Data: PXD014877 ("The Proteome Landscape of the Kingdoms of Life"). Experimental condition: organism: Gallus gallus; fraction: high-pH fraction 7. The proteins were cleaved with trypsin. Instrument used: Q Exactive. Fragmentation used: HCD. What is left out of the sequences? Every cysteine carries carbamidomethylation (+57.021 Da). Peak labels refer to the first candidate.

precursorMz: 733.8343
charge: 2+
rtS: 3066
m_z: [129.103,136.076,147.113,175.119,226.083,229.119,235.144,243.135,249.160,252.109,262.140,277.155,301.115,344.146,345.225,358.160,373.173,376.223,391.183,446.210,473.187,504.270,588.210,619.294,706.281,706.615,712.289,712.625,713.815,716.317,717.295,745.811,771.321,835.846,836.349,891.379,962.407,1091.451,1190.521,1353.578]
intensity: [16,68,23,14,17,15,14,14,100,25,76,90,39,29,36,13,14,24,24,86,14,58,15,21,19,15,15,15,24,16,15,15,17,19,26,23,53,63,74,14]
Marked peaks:
147.113,y(1)
262.140,y(2)
891.379,y(7)
962.407,y(8)
1091.451,y(9)
1190.521,y(10)
1353.578,y(11)
277.155,b(2)
376.223,b(3)
129.103,y(1)-H2O
249.160,a(2)
229.119,int VE
136.076,immonium Y
Putative peptide: IYVEAEQQEDDK (prob. 95%)
Modified residues: none; Theoretical neutral mass: 1465.6573 Da; Backbone bonds with an ion: 7 of 11; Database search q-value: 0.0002; Organism: Gallus gallus; Neutral mass: 1465.654 Da; Order not shown by the fragments: E6-D10